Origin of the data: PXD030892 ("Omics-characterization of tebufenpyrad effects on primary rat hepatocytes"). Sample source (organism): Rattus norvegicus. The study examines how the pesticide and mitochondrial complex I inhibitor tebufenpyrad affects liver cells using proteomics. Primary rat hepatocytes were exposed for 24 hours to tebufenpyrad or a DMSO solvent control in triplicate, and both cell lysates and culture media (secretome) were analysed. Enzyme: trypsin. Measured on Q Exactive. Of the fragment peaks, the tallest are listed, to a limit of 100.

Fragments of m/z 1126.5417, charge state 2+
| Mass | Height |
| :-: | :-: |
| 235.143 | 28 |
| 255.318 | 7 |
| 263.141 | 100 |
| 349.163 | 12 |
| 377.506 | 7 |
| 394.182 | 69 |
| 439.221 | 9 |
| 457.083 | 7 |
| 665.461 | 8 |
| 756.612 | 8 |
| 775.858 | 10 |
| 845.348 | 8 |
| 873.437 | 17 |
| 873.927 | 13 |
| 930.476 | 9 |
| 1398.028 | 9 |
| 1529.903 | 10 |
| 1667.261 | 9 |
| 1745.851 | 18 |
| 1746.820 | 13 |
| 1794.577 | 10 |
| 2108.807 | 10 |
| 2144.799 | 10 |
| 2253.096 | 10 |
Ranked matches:
#1 YVMLPVADQEKC(+57.02)ELHYEK | 60%
Observed mass: 2251.069 Da
Explained peaks: y3 = 439.221, y14 = 1745.851, b2 = 263.141, b3 = 394.182, a2 = 235.143